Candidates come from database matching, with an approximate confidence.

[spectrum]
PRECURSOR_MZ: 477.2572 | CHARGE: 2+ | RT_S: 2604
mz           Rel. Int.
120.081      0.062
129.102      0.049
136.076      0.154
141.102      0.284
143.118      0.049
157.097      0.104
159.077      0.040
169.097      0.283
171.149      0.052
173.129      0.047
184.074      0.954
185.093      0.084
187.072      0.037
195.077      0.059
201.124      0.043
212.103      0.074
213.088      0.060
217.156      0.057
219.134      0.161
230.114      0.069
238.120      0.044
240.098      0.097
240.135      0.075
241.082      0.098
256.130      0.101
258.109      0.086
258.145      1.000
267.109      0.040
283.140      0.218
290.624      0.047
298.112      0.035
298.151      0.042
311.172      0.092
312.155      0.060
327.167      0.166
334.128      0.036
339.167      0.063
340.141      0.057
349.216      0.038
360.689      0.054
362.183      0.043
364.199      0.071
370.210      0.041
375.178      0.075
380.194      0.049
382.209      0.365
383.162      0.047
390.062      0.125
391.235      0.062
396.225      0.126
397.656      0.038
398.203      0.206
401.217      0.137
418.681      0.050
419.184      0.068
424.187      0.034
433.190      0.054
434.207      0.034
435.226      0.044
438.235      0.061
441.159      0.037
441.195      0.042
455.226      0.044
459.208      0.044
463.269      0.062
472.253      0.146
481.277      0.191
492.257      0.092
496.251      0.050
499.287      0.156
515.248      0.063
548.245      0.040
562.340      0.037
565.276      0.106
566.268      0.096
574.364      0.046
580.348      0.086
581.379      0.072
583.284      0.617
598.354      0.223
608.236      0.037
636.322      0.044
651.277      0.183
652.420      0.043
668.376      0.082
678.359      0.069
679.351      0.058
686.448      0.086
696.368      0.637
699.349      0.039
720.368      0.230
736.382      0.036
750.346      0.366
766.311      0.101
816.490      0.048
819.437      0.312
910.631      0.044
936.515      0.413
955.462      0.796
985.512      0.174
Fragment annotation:
* 258.145 = y3
* 499.287 = y5
* 185.093 = b2
* 256.130 = b3
* 327.167 = b4
* 398.203 = b5
* 455.226 = b6
* 583.284 = b7
* 696.368 = b8
* 240.135 = y3-H2O
* 238.120 = b3-H2O
* 380.194 = b5-H2O
* 565.276 = b7-H2O
* 678.359 = b8-H2O
* 157.097 = a2
* 370.210 = a5
* 668.376 = a8
* 311.172 = internal-PAAA
* 396.225 = internal-GQIP
* 496.251 = internal-PAAAGQ
Suggested sequence: SPAAAGQIPAA
Confidence in the match: secure
Close rivals: none in contention
Molecular formula: C41H68N12O14 | Mass error: +2.1 ppm | Share of listed intensity explained: 30% | Backbone bonds with an ion: 7 of 10 | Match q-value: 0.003 | Species: Homo sapiens | Measured neutral mass: 952.500 Da

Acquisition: Sample source (organism): Homo sapiens. The sample: material: primary tumor tissue (large intestine); clinical group: mucinous adenocarcinoma; extract: HLA class I peptides (W6/32 immunoprecipitation). The peptides went into the measurement without being digested by a protease. Recorded on Orbitrap Ascend.